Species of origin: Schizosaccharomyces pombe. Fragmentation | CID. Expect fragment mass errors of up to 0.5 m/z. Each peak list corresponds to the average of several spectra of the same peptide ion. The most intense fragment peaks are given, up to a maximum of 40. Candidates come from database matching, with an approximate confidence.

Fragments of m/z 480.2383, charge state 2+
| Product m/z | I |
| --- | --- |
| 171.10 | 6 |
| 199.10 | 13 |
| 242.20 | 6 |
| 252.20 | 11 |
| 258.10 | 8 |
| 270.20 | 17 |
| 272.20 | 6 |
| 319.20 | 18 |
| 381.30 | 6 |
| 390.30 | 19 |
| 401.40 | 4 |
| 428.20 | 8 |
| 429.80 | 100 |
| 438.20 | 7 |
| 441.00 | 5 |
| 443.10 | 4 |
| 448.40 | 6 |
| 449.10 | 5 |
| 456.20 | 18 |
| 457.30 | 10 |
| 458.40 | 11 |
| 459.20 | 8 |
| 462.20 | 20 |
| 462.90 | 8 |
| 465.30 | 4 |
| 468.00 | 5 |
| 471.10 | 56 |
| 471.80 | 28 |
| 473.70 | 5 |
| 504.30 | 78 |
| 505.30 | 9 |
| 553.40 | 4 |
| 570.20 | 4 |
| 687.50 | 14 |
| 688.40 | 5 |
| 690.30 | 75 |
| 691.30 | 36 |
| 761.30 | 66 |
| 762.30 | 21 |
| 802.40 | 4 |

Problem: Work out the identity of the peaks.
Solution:
a2 171.10
b2 199.10
a3 242.20
b3-H2O 252.20
b3 270.20
y3 319.20
y7 2+ 381.30
y4 390.30
a4 428.20
y8 2+ 429.80
b4-H2O 438.20
b4 456.20
prec-H2O 2+ 471.10
y5 504.30
y5 isotope 505.30
b5 570.20
y6 690.30
y6 isotope 691.30
y7 761.30
y7 isotope 762.30

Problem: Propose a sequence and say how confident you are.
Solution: TPAWNAGSR
Probability: 99%
Could also be: -